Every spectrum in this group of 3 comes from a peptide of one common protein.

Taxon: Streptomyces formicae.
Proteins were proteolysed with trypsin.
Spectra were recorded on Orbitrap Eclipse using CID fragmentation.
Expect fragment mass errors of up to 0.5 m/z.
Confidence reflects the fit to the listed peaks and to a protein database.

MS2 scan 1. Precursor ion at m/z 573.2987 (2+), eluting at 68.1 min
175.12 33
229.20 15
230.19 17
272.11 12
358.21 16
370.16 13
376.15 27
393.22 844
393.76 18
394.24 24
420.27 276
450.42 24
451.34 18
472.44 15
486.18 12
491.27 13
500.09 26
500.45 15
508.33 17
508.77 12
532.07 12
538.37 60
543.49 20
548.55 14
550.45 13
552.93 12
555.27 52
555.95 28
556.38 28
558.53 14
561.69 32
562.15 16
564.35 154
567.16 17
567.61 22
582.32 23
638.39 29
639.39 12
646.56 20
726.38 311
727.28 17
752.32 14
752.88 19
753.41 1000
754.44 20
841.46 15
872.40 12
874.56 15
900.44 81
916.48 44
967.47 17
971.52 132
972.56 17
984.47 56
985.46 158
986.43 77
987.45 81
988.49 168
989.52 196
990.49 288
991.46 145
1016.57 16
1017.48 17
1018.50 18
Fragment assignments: y1 = 175.12, y3 = 393.22, y6 = 726.38, b1 = 420.27, b3 = 638.39, b4 = 753.41, b5 = 900.44, b6 = 971.52, y3-NH3 = 376.15, parent-H2O++ = 564.35, b3 13C = 639.39, y6 13C = 727.28, b4 13C = 754.44, b6 13C = 972.56
Putative peptide: [+304.2071]-DFADFAR
Est. probability: 0.99

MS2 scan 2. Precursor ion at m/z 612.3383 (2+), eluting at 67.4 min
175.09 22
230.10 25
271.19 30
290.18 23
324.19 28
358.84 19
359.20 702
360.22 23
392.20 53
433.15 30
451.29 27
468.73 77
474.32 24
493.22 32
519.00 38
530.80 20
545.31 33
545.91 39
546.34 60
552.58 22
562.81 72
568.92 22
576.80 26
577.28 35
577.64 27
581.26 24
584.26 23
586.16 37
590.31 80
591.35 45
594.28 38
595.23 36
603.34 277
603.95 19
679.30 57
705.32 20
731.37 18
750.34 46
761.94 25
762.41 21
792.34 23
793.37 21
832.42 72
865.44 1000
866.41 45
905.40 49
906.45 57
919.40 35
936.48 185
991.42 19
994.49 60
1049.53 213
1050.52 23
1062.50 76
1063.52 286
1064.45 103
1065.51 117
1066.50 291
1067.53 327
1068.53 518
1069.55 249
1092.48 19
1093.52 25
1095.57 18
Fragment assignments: y1 = 175.09, y3 = 359.20, y4 = 474.32, y5 = 545.31, y6 = 731.37, y7 = 832.42, b1 = 392.20, b2 = 493.22, b3 = 679.30, b4 = 750.34, b5 = 865.44, b6 = 936.48, b7 = 1049.53, y2-NH3 = 271.19, parent-H2O++ = 603.34, y3 13C = 360.22, b5 13C = 866.41, b7 13C = 1050.52
Putative peptide: [+304.2071]-STWADALR
Est. probability: 0.99

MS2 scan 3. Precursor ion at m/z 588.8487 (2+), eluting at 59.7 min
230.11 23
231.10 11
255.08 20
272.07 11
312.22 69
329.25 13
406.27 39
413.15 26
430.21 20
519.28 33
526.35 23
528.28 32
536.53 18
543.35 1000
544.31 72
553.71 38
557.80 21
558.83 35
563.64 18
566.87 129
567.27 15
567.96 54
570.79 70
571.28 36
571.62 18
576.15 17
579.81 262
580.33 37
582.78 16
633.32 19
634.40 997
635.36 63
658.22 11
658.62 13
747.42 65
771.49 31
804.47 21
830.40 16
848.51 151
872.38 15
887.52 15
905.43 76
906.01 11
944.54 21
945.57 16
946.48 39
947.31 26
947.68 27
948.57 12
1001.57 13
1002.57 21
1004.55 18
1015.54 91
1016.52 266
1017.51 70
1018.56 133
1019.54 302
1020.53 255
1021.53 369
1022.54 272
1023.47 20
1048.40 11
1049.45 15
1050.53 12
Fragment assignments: y5 = 543.35, y7 = 771.49, b1 = 406.27, b2 = 519.28, b3 = 634.40, b4 = 747.42, b5 = 848.51, b6 = 905.43, b7 = 1002.57, y2-NH3 = 255.08, y3-NH3 = 312.22, y4-NH3 = 413.15, y5-NH3 = 526.35, parent-H2O++ = 579.81, y5 13C = 544.31, b3 13C = 635.36
Putative peptide: [+304.2071]-TLDLTGPR
Est. probability: 0.99

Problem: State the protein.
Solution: NAD(P)-binding domain-containing protein (KY5_6352c, A0A291QHT2).

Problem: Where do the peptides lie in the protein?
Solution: STWADALR (63-70), TLDLTGPR (193-200), DFADFAR (275-281).

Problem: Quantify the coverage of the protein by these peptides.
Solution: Coverage: 23 of 294 residues, 8%.